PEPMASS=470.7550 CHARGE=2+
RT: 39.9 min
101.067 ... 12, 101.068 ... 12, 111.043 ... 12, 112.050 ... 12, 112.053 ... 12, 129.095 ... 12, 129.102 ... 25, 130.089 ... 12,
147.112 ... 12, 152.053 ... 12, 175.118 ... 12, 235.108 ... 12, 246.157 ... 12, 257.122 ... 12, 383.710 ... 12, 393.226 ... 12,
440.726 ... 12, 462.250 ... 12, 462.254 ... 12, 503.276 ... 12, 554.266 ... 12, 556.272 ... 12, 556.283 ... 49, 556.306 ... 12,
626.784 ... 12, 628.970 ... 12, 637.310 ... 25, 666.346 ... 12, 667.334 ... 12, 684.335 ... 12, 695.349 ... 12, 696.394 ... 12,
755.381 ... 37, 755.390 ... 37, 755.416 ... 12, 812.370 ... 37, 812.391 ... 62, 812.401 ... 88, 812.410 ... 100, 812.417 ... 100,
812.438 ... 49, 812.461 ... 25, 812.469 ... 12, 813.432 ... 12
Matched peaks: 175.118 (y1); 246.157 (y2); 393.226 (y3); 556.283 (y4); 684.335 (y5); 755.381 (y6); 812.401 (y7); 695.349 (b6); 257.122 (int GAQ)
Proposed sequence: KGAQYFAR (99%)
Modified residues: none | Mass error: +3.0 ppm | Share of listed intensity explained: 24% | Backbone bonds with an ion: 7 of 7 | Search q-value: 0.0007 | Source protein: ATP synthase gamma chain, chloroplastic (ATPC, P12113) | Protein positions: 156-163 | Neutral mass: 939.495 Da | Residues whose order the peaks leave open: none

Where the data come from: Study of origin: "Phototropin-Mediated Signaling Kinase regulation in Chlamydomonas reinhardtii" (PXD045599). The sample originates from Chlamydomonas reinhardtii. The proteins were cleaved with trypsin. Measurements were performed with TripleTOF 5600 as the instrument.